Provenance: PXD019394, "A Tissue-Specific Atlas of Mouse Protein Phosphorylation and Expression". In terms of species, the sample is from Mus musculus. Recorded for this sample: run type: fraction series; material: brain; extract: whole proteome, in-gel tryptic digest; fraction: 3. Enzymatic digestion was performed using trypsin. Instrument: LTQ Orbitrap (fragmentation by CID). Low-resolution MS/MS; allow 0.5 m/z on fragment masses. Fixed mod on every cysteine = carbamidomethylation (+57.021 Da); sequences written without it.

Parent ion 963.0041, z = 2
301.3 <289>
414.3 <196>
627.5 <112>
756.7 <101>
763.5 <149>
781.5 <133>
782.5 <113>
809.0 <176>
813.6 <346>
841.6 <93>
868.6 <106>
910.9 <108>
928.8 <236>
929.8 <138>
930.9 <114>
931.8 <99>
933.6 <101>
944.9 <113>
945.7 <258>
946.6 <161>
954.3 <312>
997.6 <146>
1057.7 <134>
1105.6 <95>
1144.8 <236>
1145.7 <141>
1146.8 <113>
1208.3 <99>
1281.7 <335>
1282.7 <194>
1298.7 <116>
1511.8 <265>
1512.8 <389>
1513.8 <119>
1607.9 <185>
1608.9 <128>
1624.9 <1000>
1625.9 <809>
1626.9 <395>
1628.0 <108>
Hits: {"ISVTNEHSESTLNVLPGK": "secure"}
Mods: none
Precursor error: +1.8 ppm
Explained intensity: 73%
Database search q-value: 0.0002
Organism: Mus musculus
Precursor neutral mass: 1923.994 Da
Order not shown by the fragments: I1-V3, T4-E6, T11-L12, N13-V14, P16-K18
Assigned peaks:
b15+	1624.9
y15+	1625.9
y15+ isotope	1626.9
y15++	813.6
y12+	1281.7
precursor-H2O++	954.3
y3+	301.3
b14+	1511.8
y9+	928.8
y11+	1144.8
y4+	414.3
y12+ isotope	1282.7
b15-NH3+ or y15-H2O+	1607.9
b7-H2O+	763.5
b9+	997.6
y11+ isotope	1145.7
y9+ isotope	929.8
y10+	1057.7
b7+	781.5
b12+	1298.7
y6+	627.5
b8+	868.6
b14++	756.7
y8+	841.6